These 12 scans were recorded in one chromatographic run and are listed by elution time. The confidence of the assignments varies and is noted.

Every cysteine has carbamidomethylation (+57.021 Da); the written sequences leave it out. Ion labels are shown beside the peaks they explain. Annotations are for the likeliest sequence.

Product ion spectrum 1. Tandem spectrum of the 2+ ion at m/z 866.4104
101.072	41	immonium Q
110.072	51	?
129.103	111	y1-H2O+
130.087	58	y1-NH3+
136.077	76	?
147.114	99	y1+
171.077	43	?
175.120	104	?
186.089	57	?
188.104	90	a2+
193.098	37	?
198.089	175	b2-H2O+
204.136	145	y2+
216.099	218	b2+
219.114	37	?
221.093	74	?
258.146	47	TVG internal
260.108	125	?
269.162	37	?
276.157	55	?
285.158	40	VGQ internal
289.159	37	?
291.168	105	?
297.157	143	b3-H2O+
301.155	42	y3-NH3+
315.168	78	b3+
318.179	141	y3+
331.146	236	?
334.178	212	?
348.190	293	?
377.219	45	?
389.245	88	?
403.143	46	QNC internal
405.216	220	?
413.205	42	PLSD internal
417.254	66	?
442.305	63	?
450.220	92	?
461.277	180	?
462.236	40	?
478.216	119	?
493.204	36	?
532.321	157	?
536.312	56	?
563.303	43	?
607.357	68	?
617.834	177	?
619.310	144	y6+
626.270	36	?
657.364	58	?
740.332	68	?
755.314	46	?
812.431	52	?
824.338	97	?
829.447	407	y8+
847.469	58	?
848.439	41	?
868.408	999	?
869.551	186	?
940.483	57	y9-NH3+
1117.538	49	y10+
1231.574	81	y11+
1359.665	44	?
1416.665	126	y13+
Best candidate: NTVGQNCQPLSDVNGK isolated at M+1 - high, 90%

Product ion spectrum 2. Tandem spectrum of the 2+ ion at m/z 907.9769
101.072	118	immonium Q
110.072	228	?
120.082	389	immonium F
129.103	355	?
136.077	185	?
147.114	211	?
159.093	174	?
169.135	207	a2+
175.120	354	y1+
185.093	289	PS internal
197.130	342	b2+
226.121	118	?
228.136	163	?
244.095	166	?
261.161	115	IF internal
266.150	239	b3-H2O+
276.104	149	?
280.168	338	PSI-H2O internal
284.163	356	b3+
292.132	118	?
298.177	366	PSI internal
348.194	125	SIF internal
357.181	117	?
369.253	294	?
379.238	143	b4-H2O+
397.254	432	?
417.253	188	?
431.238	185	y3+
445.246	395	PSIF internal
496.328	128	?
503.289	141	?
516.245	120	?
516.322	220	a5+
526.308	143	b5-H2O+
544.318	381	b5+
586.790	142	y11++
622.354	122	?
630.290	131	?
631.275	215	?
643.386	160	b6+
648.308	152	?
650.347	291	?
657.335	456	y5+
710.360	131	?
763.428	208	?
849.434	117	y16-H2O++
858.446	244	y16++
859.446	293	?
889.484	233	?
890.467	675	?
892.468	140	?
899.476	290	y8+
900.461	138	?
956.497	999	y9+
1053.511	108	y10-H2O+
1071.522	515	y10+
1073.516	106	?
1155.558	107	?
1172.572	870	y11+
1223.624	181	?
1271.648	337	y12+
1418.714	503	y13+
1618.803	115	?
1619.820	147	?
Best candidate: VPSIFVTN[+0.9840]GGGKPEQQR - very high, 99%

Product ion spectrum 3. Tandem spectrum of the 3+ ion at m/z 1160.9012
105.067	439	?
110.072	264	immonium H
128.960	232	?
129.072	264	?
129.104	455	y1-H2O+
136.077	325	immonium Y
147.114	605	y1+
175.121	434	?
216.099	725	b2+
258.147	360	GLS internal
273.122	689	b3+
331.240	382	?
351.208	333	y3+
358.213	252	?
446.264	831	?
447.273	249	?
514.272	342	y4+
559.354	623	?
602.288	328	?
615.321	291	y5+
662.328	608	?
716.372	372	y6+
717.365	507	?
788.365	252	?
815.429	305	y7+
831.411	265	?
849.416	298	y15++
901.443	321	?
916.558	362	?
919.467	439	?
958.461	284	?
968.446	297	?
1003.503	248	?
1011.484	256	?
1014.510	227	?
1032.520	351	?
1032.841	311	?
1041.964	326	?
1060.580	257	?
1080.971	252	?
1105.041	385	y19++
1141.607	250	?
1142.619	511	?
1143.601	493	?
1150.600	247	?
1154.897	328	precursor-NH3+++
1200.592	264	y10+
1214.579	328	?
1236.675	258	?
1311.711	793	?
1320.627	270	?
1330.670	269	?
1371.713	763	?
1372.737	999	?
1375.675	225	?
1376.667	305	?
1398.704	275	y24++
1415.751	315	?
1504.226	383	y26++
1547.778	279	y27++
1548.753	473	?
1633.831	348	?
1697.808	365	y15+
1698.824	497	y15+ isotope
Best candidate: SQGLSPNLIHSHPHNYPQGSQEQQVTTYGFK isolated at M+1 - high, 90%

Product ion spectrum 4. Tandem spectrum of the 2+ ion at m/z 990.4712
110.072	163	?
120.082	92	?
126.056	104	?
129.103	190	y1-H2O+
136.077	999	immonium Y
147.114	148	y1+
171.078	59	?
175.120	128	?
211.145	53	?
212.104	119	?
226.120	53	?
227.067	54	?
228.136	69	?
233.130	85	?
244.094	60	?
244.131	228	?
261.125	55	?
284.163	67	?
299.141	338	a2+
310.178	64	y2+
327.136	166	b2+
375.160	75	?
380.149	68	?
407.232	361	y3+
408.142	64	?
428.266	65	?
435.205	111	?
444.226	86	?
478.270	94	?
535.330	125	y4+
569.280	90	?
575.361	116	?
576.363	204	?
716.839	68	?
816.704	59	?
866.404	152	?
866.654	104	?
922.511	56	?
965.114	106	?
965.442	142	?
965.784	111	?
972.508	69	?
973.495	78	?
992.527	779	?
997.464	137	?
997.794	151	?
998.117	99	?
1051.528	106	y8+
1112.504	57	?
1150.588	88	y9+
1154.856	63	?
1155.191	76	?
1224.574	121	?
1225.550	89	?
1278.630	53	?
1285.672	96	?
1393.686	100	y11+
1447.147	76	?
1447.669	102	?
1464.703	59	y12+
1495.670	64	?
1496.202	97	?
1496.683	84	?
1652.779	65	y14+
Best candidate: YYSTADQVENCIKPYK isolated at M+1 - very high, 99%

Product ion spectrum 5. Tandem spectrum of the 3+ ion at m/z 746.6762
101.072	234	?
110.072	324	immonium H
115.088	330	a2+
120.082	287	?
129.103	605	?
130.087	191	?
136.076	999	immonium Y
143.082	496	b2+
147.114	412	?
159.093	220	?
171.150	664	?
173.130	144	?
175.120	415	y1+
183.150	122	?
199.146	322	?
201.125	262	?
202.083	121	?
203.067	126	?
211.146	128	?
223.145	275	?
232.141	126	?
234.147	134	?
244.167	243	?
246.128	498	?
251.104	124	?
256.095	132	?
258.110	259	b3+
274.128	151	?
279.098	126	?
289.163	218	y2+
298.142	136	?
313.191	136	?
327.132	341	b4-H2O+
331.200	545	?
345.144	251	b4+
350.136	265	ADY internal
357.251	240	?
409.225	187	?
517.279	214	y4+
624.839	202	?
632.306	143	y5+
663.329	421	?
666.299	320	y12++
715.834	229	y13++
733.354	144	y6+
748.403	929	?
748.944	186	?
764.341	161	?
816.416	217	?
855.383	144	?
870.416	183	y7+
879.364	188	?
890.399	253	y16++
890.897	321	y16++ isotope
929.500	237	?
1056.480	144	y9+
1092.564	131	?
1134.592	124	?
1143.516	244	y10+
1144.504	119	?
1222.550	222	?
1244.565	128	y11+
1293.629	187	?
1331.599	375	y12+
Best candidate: AADSIADYVSTSGEHTDVENR isolated at M+1 - very high, 99%

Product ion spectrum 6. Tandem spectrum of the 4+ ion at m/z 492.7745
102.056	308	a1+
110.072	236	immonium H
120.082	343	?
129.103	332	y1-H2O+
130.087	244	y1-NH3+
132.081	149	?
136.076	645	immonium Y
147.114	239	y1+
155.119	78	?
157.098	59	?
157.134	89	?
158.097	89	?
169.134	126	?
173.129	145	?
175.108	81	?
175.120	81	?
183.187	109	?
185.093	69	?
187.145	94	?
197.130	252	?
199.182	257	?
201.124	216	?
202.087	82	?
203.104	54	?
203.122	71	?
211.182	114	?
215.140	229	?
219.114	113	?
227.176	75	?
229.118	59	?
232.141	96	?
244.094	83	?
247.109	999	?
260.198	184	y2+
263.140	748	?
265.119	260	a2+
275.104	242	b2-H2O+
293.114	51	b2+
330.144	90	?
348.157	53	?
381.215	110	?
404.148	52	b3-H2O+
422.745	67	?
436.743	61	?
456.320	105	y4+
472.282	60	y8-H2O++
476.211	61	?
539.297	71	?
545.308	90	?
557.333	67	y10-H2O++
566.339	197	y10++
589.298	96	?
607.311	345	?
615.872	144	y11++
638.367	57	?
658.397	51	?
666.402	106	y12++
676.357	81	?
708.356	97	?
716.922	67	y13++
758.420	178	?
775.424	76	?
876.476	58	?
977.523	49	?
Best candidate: EYELTTVGLRPDHPVLK isolated at M+1 - very high, 99%

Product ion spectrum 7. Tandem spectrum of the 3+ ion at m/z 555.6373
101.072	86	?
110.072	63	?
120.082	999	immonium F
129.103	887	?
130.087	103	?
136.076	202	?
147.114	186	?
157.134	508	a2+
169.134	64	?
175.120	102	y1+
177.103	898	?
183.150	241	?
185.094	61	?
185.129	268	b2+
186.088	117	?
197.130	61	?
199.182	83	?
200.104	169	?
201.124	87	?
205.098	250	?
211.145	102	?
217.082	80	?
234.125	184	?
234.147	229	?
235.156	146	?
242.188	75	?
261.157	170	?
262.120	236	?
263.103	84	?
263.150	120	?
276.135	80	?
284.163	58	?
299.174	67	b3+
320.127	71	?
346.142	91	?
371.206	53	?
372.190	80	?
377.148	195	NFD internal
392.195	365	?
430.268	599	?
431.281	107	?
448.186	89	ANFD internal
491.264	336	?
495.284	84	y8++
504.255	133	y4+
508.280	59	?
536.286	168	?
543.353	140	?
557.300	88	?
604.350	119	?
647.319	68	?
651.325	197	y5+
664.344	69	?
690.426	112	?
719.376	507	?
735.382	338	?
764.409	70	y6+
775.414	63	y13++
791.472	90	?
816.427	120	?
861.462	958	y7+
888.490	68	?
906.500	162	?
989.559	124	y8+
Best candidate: LANFDIKPIFTNNR isolated at M+2 - moderate, 80%; LAN[+0.9840]FDIKPIFTNNR isolated at M+1 - very low, 5%
The extra dalton could be deamidation or an isotope peak.

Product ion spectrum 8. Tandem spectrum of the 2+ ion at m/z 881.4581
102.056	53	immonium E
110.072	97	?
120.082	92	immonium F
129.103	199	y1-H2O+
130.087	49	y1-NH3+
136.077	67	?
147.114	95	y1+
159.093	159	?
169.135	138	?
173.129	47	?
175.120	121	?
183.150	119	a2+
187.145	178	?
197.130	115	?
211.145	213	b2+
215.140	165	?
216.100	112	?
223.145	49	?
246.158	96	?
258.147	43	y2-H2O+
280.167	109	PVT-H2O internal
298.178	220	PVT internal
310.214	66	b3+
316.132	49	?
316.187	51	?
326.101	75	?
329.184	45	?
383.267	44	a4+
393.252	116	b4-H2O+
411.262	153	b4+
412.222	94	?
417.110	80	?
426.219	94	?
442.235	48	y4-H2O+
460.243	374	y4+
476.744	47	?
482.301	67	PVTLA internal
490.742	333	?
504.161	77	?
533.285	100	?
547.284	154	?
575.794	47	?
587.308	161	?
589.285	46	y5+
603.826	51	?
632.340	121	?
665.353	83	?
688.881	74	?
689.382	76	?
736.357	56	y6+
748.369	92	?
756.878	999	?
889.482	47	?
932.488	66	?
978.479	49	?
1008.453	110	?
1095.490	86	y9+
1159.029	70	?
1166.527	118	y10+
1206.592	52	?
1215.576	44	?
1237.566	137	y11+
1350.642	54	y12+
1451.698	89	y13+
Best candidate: LPVTLAATEEFEPSEK isolated at M+1 - very high, 99%

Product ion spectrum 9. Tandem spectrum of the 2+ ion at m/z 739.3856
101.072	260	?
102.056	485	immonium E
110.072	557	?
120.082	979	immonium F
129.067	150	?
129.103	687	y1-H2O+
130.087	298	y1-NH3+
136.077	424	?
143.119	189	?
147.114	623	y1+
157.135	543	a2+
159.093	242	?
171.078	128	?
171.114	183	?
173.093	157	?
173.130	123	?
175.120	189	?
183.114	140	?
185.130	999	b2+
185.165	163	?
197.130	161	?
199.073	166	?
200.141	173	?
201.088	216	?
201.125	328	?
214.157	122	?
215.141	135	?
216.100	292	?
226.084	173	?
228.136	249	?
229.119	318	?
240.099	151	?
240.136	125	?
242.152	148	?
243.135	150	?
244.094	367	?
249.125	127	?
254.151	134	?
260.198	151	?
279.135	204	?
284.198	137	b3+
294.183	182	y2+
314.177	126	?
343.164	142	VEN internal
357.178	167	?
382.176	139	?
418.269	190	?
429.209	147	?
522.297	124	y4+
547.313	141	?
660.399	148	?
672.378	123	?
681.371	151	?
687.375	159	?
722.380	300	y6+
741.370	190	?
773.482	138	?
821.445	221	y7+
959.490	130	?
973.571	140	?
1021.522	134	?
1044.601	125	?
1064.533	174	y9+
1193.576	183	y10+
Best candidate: LAVENEVAEEVFK isolated at M+1 - very high, 99%

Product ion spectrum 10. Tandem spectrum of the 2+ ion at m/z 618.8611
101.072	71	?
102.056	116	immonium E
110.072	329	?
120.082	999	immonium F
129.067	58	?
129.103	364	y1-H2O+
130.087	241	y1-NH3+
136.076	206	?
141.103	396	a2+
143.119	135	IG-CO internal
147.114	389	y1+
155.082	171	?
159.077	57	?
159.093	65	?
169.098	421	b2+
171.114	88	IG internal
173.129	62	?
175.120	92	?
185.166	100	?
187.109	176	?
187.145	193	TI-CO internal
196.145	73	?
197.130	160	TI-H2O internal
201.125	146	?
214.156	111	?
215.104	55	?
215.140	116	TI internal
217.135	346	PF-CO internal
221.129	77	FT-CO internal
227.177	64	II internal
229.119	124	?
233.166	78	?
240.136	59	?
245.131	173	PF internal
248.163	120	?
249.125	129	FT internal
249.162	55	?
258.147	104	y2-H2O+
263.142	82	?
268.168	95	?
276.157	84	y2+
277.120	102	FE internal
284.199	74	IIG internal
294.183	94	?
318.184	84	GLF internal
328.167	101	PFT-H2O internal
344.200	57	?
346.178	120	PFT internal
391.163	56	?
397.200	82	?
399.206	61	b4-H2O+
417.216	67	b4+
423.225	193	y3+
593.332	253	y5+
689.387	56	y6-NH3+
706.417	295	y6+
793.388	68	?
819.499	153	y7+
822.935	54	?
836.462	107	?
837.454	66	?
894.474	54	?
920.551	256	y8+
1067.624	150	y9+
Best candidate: APFTIIGLFEK isolated at M+1 - very high, 99%

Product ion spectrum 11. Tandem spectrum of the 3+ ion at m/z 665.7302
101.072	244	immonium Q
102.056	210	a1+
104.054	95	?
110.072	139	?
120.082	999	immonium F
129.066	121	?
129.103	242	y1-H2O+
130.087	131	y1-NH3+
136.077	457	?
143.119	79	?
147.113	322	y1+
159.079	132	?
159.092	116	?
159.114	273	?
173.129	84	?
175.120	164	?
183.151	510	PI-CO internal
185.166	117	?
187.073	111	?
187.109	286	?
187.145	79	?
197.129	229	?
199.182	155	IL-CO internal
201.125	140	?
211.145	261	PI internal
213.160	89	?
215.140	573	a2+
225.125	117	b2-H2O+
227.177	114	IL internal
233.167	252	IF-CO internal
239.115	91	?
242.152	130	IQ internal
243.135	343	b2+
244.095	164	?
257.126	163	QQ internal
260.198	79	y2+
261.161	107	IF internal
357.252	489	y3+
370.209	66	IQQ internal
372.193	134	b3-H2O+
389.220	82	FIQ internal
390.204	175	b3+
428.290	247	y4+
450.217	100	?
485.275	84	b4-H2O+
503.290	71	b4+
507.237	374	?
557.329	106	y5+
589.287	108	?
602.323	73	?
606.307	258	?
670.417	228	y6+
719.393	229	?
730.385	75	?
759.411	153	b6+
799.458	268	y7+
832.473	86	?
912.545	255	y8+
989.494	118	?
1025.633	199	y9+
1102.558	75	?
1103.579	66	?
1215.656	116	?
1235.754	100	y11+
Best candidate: EIFIQQPILLELEAPIK isolated at M+1 - very high, 99%

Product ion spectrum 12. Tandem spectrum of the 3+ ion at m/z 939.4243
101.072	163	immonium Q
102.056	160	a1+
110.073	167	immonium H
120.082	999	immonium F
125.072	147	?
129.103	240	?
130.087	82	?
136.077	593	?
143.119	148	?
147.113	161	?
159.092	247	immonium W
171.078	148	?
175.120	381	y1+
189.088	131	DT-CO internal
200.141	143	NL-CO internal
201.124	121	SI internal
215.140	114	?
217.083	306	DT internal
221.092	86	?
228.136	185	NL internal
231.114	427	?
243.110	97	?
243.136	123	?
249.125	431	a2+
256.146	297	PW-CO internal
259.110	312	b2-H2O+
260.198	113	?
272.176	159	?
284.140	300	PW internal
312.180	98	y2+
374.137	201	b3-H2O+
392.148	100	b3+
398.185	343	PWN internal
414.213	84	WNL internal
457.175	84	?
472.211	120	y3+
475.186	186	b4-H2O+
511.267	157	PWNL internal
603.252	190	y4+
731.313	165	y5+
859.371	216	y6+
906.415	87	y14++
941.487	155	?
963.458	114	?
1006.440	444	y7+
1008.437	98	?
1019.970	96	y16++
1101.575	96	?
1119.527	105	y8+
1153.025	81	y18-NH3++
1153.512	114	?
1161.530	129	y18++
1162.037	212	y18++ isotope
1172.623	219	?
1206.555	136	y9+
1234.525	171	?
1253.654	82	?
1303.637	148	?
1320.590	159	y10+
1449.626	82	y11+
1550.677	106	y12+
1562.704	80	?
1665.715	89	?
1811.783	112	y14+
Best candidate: EFDTPWNLFNTENSIFQQMCHR isolated at M+2 - very high, 99%

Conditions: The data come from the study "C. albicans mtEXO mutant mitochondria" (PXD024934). The specimen is from Candida albicans. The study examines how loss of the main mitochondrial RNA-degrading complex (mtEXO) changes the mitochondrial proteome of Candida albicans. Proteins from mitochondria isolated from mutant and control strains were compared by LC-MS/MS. Experimental condition: material: isolated mitochondria; extract: FASP trypsin digest. Protein cleavage by trypsin. The measurements used LTQ Orbitrap Elite as the mass spectrometer and HCD for fragmentation.